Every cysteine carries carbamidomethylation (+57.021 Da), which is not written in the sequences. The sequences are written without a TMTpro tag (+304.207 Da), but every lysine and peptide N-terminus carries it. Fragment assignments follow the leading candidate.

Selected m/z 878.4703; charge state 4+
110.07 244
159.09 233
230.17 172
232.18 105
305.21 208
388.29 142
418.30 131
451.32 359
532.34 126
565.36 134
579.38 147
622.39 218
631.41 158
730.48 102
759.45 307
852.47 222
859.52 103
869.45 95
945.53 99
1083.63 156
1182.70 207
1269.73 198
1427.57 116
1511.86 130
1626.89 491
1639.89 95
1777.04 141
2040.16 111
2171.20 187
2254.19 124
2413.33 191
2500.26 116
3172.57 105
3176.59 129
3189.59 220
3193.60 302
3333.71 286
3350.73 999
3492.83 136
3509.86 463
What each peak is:
  451.32 y1
  565.36 y2
  852.47 y5
  418.30 b1
  532.34 b2
  631.41 b3
  730.48 b4
  859.52 b5
  2040.16 b12
  2171.20 b13
  2413.33 b15
  305.21 cleaved tag
Matches:
#1 LNVVEQEKIDQLMIEMDGTENK with a sodium ion in place of a proton (+21.982 Da); the site is not settled (90%)

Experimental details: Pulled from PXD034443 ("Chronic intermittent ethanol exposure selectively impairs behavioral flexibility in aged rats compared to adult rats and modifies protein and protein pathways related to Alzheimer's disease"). organism=Rattus norvegicus. Experimental condition: material: hippocampus; time: aged (70 weeks old at start); tmt mix: ethanol gavage and water gavage rats; fraction: 24. Enzymatic digestion was performed using trypsin. Instrument for these spectra: Q Exactive HF.